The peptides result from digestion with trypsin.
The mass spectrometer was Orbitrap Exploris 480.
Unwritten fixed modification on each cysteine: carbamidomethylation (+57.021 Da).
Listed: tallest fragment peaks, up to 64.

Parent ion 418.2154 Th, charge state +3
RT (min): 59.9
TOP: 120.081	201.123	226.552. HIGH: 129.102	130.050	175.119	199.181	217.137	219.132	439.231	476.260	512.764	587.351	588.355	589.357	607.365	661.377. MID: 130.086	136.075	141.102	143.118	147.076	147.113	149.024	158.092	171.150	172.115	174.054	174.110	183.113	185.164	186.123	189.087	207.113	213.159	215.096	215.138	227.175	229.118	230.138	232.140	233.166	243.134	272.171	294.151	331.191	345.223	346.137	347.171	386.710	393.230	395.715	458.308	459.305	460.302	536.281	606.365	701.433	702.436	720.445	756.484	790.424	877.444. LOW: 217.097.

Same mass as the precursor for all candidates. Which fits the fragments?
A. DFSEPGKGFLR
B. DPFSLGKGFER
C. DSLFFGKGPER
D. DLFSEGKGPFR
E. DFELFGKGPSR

D, that is, DLFSEGKGPFR. Ion types: b and y; matched: 1 for A, 1 for B, 3 for C, 10 for D and 1 for E.

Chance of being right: 0.99
Fragment matches: 175.119: y1, 476.260: y4, 661.377: y6, 331.191: y6++, 790.424: y7, 395.715: y7++, 877.444: y8, 439.231: y8++, 512.764: y9++, 229.118: b2, 158.092: y1-NH3, 386.710: y7-H2O++, 201.123: a2, 120.081: F immonium